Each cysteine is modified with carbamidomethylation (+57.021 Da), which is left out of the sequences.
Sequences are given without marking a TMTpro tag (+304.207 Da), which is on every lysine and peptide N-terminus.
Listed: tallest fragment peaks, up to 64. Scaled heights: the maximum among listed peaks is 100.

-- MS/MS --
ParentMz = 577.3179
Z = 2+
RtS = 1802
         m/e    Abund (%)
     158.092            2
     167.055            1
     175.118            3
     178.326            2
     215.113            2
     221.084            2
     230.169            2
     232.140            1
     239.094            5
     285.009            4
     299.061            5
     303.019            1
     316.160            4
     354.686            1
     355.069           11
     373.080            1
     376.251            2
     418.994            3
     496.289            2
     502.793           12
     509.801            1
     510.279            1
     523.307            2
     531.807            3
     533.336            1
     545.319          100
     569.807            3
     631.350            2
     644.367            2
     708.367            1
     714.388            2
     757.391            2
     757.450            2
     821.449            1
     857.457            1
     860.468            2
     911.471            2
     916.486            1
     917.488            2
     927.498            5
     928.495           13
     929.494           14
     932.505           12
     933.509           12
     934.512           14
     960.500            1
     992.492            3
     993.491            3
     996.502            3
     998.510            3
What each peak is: y1 +R 175.118, y2 +G 232.140, y6 631.350, b1 +A 376.251, b4 +M(+15.99)QG 708.367, b5 +L 821.449, y1-NH3 158.092, y2-NH3 215.113, y3-NH3 316.160, y7-CH4SO 714.388, b4-CH4SO 644.367, b5-CH4SO 757.450, precursor-CH4SO 2+ 545.319
Proposed peptide: AM(+15.99)QGLTGR
Conf.: 0.90
Elemental formula: C41[13C]7H85N13[15N]2O15S
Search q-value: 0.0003
Protein: Splicing factor U2AF 65 kDa subunit (U2AF2, P26368)
Residues: 445-452
Species: Homo sapiens
Residues the ladder does not order: Q3-G4

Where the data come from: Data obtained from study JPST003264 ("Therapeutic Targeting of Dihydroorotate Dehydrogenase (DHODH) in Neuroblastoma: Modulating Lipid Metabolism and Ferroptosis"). In terms of species, the sample is from Homo sapiens. Recorded for this sample: strain: SK-N-BE(2)C; material: cells; medium: DMEM with 10% fetal bovine serum; mixed conditions: Regorafenib vs DMSO vehicle, DHODH shRNA knockdown vs LacZ control; fraction: fraction 7. The peptides result from digestion with trypsin. The measurements used Orbitrap Fusion Lumos as the mass spectrometer and HCD for fragmentation.